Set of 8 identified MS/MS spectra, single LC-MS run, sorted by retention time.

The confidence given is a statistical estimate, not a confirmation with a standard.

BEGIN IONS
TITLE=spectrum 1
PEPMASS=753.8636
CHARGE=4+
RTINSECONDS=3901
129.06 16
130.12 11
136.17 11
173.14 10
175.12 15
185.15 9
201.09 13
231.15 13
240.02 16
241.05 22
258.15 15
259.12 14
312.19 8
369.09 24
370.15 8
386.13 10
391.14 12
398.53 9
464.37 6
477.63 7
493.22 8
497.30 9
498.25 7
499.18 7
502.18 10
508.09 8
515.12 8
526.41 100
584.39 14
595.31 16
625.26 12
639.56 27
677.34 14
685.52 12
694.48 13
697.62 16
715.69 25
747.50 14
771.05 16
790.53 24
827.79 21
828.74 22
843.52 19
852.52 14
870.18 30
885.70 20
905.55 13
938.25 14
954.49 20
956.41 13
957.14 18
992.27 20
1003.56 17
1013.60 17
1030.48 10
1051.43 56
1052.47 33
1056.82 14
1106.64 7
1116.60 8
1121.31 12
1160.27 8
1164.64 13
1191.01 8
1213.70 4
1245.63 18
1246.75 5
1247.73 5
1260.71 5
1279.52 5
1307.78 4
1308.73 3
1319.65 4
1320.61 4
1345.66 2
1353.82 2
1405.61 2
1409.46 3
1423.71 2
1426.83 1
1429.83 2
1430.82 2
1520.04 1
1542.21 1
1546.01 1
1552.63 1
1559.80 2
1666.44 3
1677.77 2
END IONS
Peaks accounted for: 175.12 is y1, 508.09 is y4, 595.31 is y5, 694.48 is y6, 954.49 is y8, 477.63 is y8^2+, 1051.43 is y9, 526.41 is y9^2+, 1164.64 is y10, 1429.83 is y12, 715.69 is y12^2+, 885.70 is y15^2+, 992.27 is y18^2+, 1056.82 is y19^2+, 1121.31 is y20^2+, 515.12 is b4, 1030.48 is b8, 1160.27 is b20^2+, 677.34 is y6-NH3, 241.05 is b2-H2O, 369.09 is b3-H2O, 497.30 is b4-H2O, 625.26 is b5-H2O, 231.15 is a2, 136.17 is Y immonium, 1052.47 is y9 isotope, 1430.82 is y12 isotope
Putative IDs:
1. EEQQQEEEAAALVQHKLPPYVSSMDR (99%)
Chemical formula: C128H202N36O46S; Mass error: -1.4 ppm; Bond coverage: 13 of 25; Taxon: Mus musculus; Precursor neutral mass: 3011.425 Da; Residues whose order the peaks leave open: E1-Q4, Q5-E6, L12-Q14, H15-K16, P19-Y20, S23-D25

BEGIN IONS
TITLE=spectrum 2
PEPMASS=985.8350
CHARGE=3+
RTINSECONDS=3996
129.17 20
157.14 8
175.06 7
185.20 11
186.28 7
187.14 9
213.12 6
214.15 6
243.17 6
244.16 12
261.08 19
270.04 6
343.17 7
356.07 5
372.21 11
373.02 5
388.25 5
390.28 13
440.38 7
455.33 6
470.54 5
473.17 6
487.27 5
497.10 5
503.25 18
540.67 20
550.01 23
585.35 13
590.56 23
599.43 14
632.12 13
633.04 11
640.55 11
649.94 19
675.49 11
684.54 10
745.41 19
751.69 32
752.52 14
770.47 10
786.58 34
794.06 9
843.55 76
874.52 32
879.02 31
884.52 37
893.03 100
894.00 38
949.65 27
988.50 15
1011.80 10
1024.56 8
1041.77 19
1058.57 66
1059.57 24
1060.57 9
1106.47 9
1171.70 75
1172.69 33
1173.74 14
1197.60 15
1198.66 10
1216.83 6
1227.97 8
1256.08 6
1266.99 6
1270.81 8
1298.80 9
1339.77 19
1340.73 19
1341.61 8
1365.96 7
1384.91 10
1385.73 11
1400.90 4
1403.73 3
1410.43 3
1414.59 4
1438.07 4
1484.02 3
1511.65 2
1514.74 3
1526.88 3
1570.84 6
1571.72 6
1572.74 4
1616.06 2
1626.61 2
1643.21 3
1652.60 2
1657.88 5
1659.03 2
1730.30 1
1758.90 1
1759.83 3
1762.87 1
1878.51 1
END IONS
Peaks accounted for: 261.08 is y2, 390.28 is y3, 503.25 is y4, 745.41 is y6, 874.52 is y7, 1058.57 is y9, 1171.70 is y10, 1270.81 is y11, 1384.91 is y12, 1570.84 is y14, 1657.88 is y15, 1758.90 is y16, 473.17 is b4, 550.01 is b10^2+, 1197.60 is b11, 599.43 is b11^2+, 649.94 is b12^2+, 1385.73 is b13, 1571.72 is b15, 786.58 is b15^2+, 843.55 is b16^2+, 893.03 is b17^2+, 949.65 is b18^2+, 1041.77 is b20^2+, 1106.47 is b21^2+, 129.17 is y1-H2O, 243.17 is y2-H2O, 244.16 is y2-NH3, 372.21 is y3-H2O, 455.33 is b4-H2O, 684.54 is b13-H2O^2+, 1059.57 is y9 isotope, 1172.69 is y10 isotope, 1572.74 is b15 isotope, 1659.03 is y15 isotope
Putative IDs:
1. KSQESHISNSVTSGENVIAIELELENK (99%)
Chemical formula: C124H207N35O48; Mass error: -0.0 ppm; Bond coverage: 14 of 26; Taxon: Mus musculus; Precursor neutral mass: 2954.483 Da; Residues whose order the peaks leave open: K1-E4, S5-S10, G14-E15, A19-I20, L22-E23, N26-K27

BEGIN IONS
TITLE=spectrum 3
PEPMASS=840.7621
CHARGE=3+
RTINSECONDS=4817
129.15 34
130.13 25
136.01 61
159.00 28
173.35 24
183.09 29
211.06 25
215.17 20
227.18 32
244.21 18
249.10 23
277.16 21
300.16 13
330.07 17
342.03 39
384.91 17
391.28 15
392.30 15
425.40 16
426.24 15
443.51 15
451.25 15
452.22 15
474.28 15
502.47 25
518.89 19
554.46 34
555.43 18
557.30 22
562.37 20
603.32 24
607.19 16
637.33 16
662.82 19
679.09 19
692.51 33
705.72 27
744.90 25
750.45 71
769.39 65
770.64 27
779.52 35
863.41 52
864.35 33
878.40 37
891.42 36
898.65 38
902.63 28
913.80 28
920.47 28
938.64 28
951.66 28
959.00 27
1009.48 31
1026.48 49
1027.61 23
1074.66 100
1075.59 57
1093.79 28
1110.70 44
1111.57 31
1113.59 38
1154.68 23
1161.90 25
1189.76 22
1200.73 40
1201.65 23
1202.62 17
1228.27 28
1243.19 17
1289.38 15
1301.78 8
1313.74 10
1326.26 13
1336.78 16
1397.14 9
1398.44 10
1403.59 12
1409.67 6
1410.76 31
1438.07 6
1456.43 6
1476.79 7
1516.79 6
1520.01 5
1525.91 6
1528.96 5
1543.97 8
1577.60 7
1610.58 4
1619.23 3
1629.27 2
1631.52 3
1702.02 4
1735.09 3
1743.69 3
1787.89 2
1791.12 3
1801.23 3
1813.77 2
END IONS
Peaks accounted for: 451.25 is y3, 750.45 is y6, 863.41 is y7, 1026.48 is y8, 1113.59 is y9, 1200.73 is y10, 1313.74 is y11, 1410.76 is y12, 705.72 is y12^2+, 1525.91 is y13, 557.30 is b5, 769.39 is b7, 1110.70 is b10, 637.33 is b6-NH3, 1476.79 is b14-H2O, 136.01 is Y immonium, 864.35 is y7 isotope, 1027.61 is y8 isotope, 1111.57 is b10 isotope, 1201.65 is y10 isotope
Putative IDs:
1. VRLTSPDPEDPLSSYINANYIR (99%)
Chemical formula: C111H174N30O37; Mass error: -0.5 ppm; Bond coverage: 11 of 21; Taxon: Mus musculus; Precursor neutral mass: 2519.264 Da; Residues whose order the peaks leave open: V1-S5, P6-D7, P8-E9, N17-N19, Y20-R22

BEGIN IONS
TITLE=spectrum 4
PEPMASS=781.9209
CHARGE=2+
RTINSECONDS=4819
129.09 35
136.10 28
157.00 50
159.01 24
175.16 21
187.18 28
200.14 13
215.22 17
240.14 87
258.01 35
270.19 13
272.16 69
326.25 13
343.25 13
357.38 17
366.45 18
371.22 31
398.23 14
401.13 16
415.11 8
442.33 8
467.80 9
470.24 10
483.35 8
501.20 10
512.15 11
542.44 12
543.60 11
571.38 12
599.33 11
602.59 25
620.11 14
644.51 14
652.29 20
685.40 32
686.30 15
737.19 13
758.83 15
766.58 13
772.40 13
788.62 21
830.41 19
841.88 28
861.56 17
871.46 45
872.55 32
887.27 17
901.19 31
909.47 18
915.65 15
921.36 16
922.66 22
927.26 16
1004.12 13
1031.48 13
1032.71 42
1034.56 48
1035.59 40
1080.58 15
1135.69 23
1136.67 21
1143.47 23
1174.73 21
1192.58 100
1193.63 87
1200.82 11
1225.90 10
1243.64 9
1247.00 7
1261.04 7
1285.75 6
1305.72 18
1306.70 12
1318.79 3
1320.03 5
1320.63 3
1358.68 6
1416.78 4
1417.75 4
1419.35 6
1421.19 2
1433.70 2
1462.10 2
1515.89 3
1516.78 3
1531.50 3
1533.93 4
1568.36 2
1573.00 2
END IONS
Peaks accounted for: 175.16 is y1, 272.16 is y2, 470.24 is y4, 571.38 is y5, 685.40 is y6, 871.46 is y7, 1034.56 is y8, 1135.69 is y9, 1192.58 is y10, 1305.72 is y11, 258.01 is b3, 157.00 is y1-H2O, 644.51 is y11-H2O^2+, 240.14 is b3-H2O, 343.25 is a4, 501.20 is a6, 371.22 is y3 or b4, 136.10 is Y immonium, 159.01 is W immonium, 686.30 is y6 isotope, 872.55 is y7 isotope, 1193.63 is y10 isotope, 1306.70 is y11 isotope
Putative IDs:
1. GSLIGTYWNTVVPR (99%)
Chemical formula: C72H111N19O20; Mass error: +1.3 ppm; Bond coverage: 10 of 13; Taxon: Mus musculus; Precursor neutral mass: 1561.827 Da; Residues whose order the peaks leave open: G1-L3

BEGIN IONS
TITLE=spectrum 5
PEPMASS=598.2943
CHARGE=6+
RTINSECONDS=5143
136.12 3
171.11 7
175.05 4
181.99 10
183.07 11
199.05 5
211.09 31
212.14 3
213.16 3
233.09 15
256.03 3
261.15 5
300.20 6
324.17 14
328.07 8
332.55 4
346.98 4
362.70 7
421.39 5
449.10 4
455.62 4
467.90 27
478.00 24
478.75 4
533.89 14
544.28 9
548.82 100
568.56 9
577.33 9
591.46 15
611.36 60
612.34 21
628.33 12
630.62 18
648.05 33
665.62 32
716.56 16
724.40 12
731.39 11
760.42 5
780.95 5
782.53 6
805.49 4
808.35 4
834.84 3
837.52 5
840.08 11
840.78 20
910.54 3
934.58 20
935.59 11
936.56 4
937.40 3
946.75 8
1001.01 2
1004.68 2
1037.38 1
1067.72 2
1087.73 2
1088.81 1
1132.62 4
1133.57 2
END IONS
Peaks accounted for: 175.05 is y1, 910.54 is y8, 533.89 is y9^2+, 591.46 is y10^2+, 648.05 is y11^2+, 780.95 is y13^2+, 837.52 is y14^2+, 731.39 is y18^3+, 840.08 is y21^3+, 449.10 is b4, 421.39 is b7^2+, 478.00 is b8^2+, 1067.72 is b9, 724.40 is b6-H2O, 716.56 is y12^2+ or y6, 136.12 is Y immonium
Putative IDs:
1. DM[+15.9949]GEHRVILPDDVRDFIEHLDRPPGSSYFR (99%)
Chemical formula: C157H238N46O49S; Mass error: -1.3 ppm; Bond coverage: 12 of 29; Taxon: Mus musculus; Precursor neutral mass: 3583.722 Da; Residues whose order the peaks leave open: D1-E4, H5-V7, P10-D12, V13-F16, E18-H19, P23-F29

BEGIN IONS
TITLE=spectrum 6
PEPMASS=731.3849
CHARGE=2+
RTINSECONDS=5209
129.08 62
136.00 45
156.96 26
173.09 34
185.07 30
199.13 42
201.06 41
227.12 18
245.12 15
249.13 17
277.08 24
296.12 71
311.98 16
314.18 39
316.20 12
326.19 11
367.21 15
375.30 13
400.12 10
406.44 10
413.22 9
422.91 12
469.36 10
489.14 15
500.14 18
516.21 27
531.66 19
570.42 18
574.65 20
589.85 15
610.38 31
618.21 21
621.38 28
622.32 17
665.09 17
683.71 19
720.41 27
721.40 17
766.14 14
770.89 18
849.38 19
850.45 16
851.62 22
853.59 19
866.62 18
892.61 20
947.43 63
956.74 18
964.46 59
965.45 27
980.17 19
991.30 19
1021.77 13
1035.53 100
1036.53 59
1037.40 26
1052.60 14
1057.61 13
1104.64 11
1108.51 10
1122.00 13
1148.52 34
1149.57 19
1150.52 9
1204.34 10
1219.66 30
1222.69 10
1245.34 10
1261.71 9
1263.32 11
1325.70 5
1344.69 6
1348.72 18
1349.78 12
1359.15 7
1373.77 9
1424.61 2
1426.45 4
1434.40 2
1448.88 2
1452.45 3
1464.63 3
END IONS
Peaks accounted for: 375.30 is y3, 621.38 is y5, 720.41 is y6, 849.38 is y7, 964.46 is y8, 1035.53 is y9, 1148.52 is y10, 1261.71 is y11, 1348.72 is y12, 201.06 is b2, 314.18 is b3, 245.12 is y2-NH3, 947.43 is y8-NH3, 296.12 is b3-H2O, 173.09 is a2, 965.45 is y8 isotope, 1036.53 is y9 isotope, 1149.57 is y10 isotope, 1349.78 is y12 isotope
Putative IDs:
1. LSLLADEVDMLSR (99%)
Chemical formula: C62H108N16O22S; Mass error: +0.5 ppm; Bond coverage: 9 of 12; Taxon: Mus musculus; Precursor neutral mass: 1460.755 Da; Residues whose order the peaks leave open: D9-M10, L11-R13

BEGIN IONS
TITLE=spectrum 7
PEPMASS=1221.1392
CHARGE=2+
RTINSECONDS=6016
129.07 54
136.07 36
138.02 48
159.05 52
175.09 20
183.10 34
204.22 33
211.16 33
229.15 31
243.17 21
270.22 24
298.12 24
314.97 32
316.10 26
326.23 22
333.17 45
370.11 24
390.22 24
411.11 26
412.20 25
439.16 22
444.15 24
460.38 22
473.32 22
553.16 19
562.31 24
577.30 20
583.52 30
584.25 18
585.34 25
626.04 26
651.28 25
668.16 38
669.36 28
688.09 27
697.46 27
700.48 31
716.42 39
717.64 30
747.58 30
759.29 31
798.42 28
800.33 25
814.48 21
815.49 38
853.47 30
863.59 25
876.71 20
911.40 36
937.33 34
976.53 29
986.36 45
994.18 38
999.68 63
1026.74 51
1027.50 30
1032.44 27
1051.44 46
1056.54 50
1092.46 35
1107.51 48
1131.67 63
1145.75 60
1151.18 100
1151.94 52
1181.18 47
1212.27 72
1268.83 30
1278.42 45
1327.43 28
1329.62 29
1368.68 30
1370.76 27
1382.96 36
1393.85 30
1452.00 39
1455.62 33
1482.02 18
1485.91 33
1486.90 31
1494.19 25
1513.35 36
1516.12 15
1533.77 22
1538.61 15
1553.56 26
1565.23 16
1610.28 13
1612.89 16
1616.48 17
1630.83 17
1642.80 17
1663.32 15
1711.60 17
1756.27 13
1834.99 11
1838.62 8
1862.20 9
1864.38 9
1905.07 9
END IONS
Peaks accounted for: 333.17 is y2, 716.42 is y5, 815.49 is y6, 999.68 is y8, 1642.80 is y13, 986.36 is y16^2+, 229.15 is b2, 1056.54 is b9, 129.07 is y1-H2O, 798.42 is y6-NH3, 1368.68 is y11-NH3, 211.16 is b2-H2O, 911.40 is b8-NH3, 585.34 is b5 or y4-NH3, 1212.27 is prec-H2O^2+, 159.05 is W immonium
Putative IDs:
1. IDLENTLEQEQEALVNRLWK (99%)
Chemical formula: C107H173N29O36; Mass error: +1.7 ppm; Bond coverage: 8 of 19; Taxon: Mus musculus; Precursor neutral mass: 2440.264 Da; Residues whose order the peaks leave open: I1-D2, L3-E4, N5-L7, E8-Q9, E10-E12, A13-L14, N16-L18, W19-K20

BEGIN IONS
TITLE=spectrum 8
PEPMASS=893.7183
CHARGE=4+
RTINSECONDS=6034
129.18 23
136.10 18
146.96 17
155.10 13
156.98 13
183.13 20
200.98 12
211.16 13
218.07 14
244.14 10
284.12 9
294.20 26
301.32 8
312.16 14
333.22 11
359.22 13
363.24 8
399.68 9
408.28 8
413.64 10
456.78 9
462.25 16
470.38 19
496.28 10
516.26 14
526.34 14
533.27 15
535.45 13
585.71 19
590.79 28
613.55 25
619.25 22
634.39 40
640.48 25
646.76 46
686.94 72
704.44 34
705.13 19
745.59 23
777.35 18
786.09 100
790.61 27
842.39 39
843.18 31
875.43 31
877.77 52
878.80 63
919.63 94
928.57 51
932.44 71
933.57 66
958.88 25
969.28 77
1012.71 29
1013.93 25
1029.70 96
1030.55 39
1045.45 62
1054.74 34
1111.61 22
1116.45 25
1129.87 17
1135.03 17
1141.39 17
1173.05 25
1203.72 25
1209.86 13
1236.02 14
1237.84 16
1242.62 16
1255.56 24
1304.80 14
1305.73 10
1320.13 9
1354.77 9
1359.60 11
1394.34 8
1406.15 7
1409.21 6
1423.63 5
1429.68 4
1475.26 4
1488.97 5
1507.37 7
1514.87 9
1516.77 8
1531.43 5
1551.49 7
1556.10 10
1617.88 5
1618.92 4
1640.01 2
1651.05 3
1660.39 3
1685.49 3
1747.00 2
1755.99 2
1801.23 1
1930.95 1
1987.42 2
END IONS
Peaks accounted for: 146.96 is y1, 218.07 is y2, 333.22 is y3, 462.25 is y4, 533.27 is y5, 634.39 is y6, 875.43 is y8, 932.44 is y9, 1045.45 is y10, 1116.45 is y11, 1203.72 is y12, 1304.80 is y13, 1514.87 is y15, 1617.88 is y16, 413.64 is b7^2+, 470.38 is b8^2+, 590.79 is b10^2+, 640.48 is b11^2+, 704.44 is b12^2+, 786.09 is b13^2+, 842.39 is b14^2+, 877.77 is b15^2+, 928.57 is b16^2+, 1029.70 is b18^2+, 686.94 is b18^3+, 1135.03 is b20^2+, 790.61 is b21^3+, 1406.15 is b26^2+, 1556.10 is b29^2+, 129.18 is y1-H2O, 516.26 is y5-NH3, 919.63 is b16-H2O^2+, 969.28 is b17-H2O^2+, 136.10 is Y immonium, 1305.73 is y13 isotope, 1618.92 is y16 isotope
Putative IDs:
1. SYRPGQHIQLVQYLATVCPLTSALGLQTAEDAK (99%)
Chemical formula: C158H255N43O49S; Mass error: -1.8 ppm; Bond coverage: 24 of 32; Precursor neutral mass: 3570.844 Da; Residues whose order the peaks leave open: S1-H7, Q9-L10, P19-L20

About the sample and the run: This one is from Mus musculus. Recorded for this sample: strain: Swiss; material: brain synaptic membrane fraction; time: postnatal day 15. Enzyme used for proteolysis: trypsin. Tandem mass spectra were obtained on Orbitrap Fusion by means of HCD fragmentation. Fragment masses are of low resolution, good to about 0.5 m/z.